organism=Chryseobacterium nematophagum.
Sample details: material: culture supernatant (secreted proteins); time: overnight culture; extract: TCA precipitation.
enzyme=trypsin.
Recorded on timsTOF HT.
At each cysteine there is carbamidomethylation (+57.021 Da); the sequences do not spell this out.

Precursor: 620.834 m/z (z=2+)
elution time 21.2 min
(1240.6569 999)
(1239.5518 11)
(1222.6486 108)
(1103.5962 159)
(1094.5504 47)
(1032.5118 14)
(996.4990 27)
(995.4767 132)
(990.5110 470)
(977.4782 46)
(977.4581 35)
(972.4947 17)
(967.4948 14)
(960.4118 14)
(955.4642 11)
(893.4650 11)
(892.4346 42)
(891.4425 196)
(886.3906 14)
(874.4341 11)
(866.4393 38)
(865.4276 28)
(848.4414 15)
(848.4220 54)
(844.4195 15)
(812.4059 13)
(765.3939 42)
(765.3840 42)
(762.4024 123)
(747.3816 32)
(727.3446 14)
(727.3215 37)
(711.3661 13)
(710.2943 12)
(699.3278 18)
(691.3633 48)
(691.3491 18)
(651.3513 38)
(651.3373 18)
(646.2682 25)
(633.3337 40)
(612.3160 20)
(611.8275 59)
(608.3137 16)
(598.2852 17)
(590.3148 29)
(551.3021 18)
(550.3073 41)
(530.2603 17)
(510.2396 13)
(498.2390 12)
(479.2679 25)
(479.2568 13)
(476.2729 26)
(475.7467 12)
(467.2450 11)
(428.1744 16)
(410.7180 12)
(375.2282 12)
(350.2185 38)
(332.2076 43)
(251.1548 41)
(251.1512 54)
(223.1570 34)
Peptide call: HLVEATNTEVK
Conf.: 99%
Lower-ranked matches: n/a
PTMs: none; Intensity explained: 77%; Cleavages seen: 10 of 10; Precursor neutral mass: 1239.653 Da; Termini: one end was not made by the enzyme; Residues the ladder does not order: none
Fragment annotation: 375.23 [y3], 476.27 [y4], 590.31 [y5], 691.36 [y6], 762.40 [y7], 891.44 [y8], 990.51 [y9], 1103.60 [y10], 251.15 [b2], 350.22 [b3], 479.26 [b4], 651.35 [b6], 765.39 [b7], 866.44 [b8], 995.48 [b9], 498.24 [b9^2], 1094.55 [b10], 972.49 [y9-H2O], 332.21 [b3-H2O], 633.33 [b6-H2O], 747.38 [b7-H2O], 848.42 [b8-H2O], 977.48 [b9-H2O], 223.16 [a2], 611.83 [precursor-H2O^2], 612.32 [precursor-NH3^2], 1240.66 [precursor]